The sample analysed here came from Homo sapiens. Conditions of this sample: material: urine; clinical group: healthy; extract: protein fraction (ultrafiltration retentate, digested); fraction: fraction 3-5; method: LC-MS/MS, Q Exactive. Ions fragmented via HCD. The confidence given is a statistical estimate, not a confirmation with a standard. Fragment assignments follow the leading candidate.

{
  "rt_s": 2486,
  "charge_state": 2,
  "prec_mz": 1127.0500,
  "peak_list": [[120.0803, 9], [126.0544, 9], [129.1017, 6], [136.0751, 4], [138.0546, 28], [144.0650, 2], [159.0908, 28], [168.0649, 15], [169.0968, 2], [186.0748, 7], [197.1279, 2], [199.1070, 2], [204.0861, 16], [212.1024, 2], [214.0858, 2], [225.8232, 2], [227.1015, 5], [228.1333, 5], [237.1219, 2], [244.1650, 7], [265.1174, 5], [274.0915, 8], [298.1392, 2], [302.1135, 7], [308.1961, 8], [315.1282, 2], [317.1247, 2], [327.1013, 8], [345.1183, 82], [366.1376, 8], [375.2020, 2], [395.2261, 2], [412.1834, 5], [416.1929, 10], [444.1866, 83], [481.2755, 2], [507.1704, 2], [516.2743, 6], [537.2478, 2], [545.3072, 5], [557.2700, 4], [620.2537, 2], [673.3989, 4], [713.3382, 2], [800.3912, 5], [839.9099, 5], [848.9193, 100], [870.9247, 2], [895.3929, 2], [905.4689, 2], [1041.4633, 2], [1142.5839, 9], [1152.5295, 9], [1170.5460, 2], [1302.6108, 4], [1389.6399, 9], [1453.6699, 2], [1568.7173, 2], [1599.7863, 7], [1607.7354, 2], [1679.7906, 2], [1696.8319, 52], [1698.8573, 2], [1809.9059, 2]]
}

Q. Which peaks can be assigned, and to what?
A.
ion	m/z
y2 +PK	244.1650
y5 +GPF	545.3072
y6 +K	673.3989
y10	1142.5839
y11 +C[+57.0215]	1302.6108
y12 +S	1389.6399
y14 +PI	1599.7863
y14++	800.3912
y15 +P	1696.8319
y15++	848.9193
y16 +I	1809.9059
y16++	905.4689
b2 +[+43.0058]-DW	345.1183
b3 +V	444.1866
b4 +I	557.2700
y1-H2O	129.1017
y15-NH3	1679.7906
y15-H2O++	839.9099
a2	317.1247
a3	416.1929
internal PE-CO	199.1070
internal PE	227.1015
internal IPP	308.1961
internal PPIS	395.2261
imm F	120.0803
imm W	159.0908

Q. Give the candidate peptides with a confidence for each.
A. [+43.0058]-DWVIPPISC[+57.0215]PENEKGPFPK
Posterior probability: 99%